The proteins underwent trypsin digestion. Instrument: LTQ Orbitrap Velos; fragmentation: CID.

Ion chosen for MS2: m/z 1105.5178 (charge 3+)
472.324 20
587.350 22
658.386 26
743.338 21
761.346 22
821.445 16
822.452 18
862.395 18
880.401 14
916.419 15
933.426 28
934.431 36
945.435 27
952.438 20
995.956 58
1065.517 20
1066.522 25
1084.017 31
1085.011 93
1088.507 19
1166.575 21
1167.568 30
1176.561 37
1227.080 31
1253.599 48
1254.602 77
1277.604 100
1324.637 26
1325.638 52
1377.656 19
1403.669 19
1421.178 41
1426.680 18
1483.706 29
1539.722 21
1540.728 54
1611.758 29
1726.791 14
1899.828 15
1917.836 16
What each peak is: y19(2+) (1084.017), y21(2+) +NA (1176.561), y22(2+) +T (1227.080), y23(2+) +T (1277.604), y25(2+) +TV (1377.656), y26(2+) +S (1421.178), b7 (761.346), b8 +T (862.395), y9-H2O (1065.517), y9-NH3 (1066.522), b7-H2O (743.338), b9-H2O (945.435)
First choice: MDQVSTVTTNATNTFDSFATVVEDVTN[Deamidated]HIR (0.45); or MDQVSTVTTNATN[Deamidated]TFDSFATVVEDVTNHIR (0.30)
Localization is not certain.